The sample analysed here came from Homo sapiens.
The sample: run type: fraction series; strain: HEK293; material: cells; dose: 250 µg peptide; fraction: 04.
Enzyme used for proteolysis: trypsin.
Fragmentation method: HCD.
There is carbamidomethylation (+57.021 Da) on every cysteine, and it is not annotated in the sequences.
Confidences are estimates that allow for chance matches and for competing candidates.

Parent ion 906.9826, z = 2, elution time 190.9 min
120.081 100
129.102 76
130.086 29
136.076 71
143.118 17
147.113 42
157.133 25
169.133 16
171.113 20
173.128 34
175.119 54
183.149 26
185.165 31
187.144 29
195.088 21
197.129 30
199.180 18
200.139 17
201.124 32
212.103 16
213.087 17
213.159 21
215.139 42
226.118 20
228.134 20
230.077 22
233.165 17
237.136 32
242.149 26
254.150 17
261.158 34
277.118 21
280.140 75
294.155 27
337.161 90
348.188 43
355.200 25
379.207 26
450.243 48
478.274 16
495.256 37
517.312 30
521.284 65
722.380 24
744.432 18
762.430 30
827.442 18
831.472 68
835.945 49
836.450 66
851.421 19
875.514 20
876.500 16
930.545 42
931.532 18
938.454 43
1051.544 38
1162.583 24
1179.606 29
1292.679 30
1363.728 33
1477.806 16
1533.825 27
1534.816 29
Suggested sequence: [+43.0058]-VHGLALQISENLFSNK (0.99)
Molecular formula: C80H129N23O25; Calculated mass: 1811.9530 Da; Error: -1.3 ppm; Cleavages seen: 14 of 15; Source protein: Monofunctional C1-tetrahydrofolate synthase, mitochondrial (MTHFD1L, Q6UB35)
Matched peaks: 120.081 is imm(F), 129.102 is y1-H2O, 130.086 is y1-NH3, 143.118 is internal GL-CO, 147.113 is y1, 171.113 is internal GL, 173.128 is internal IS-CO, 195.088 is internal HG, 200.139 is internal NL-CO, 201.124 is internal IS, 228.134 is internal NL, 242.149 is internal LQ, 261.158 is y2, 280.140 is b2, 337.161 is b3, 348.188 is y3, 379.207 is internal HGLA, 450.243 is b4, 495.256 is y4, 521.284 is b5, 722.380 is y6, 762.430 is b7, 827.442 is y15-NH3(2+), 835.945 is y15(2+), 836.450 is y15(2+) 13C, 851.421 is y7, 875.514 is b8, 938.454 is y8, 1051.544 is y9, 1162.583 is y10-NH3, 1179.606 is y10, 1292.679 is y11, 1363.728 is y12, 1533.825 is y14, 1534.816 is b14-H2O